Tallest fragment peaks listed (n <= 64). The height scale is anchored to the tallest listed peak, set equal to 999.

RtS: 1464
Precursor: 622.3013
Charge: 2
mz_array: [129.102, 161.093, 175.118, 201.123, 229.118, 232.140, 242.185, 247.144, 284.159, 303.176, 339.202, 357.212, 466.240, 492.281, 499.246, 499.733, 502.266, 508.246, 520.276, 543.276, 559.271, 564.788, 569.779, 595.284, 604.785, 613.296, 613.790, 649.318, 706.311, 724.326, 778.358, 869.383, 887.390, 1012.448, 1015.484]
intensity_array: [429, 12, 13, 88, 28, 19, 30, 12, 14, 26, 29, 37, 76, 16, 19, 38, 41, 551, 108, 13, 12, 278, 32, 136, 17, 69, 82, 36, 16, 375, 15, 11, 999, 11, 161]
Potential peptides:
1. DLKYEEYAGR (99%)
Mods: none; Calculated mass: 1242.5881 Da; Explained intensity: 85%; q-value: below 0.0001; Observed mass: 1242.588 Da; Residues the ladder does not order: none
Fragment annotation:
ion	m/z
y1	175.118
a2	201.123
b2	229.118
y2	232.140
int(LK)	242.185
y3	303.176
b3-H2O	339.202
b3	357.212
y4	466.240
a4	492.281
y8-NH3^2	499.733
b4-H2O	502.266
y8^2	508.246
b4	520.276
y9^2	564.788
y5	595.284
precursor-H2O^2	613.296
precursor-NH3^2	613.790
b5	649.318
y6-H2O	706.311
y6	724.326
b6	778.358
y7-H2O	869.383
y7	887.390
y8	1015.484

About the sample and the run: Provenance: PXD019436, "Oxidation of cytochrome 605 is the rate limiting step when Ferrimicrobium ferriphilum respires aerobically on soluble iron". Sample source (organism): Ferrimicrobium acidiphilum DSM 19497. Digestion was done with trypsin. Recorded with HCD fragmentation (instrument: Orbitrap Fusion).